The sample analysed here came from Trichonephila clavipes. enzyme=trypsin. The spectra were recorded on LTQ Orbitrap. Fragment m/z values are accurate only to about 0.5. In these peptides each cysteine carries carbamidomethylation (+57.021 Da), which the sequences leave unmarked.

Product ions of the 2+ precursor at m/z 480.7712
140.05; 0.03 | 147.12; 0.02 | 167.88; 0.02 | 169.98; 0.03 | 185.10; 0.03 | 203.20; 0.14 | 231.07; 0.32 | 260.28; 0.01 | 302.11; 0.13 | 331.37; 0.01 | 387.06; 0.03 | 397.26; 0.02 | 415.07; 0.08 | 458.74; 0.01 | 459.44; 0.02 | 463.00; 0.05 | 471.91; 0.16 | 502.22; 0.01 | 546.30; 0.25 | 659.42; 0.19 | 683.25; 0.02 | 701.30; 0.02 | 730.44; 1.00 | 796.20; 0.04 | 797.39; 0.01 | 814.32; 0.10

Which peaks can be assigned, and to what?
y(7) (730.44), b(2) (231.07), y(5) (546.30), y(6) (659.42), p-H2O++ (471.91), a(2) (203.20), b(3) (302.11), b(8) (814.32), b(4) (415.07), y(4) (459.44), b(7) (701.30), y(1) (147.12), b(4)-H2O (397.26), b(5) (502.22)

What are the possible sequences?
TEALSQALK
Match probability: 0.99

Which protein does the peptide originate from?
Aciniform spidroin 1A variant 1 (AcSp1A1, A0A8X6WHC4), residues 122 to 130 (other genes whose proteins hold it: 1).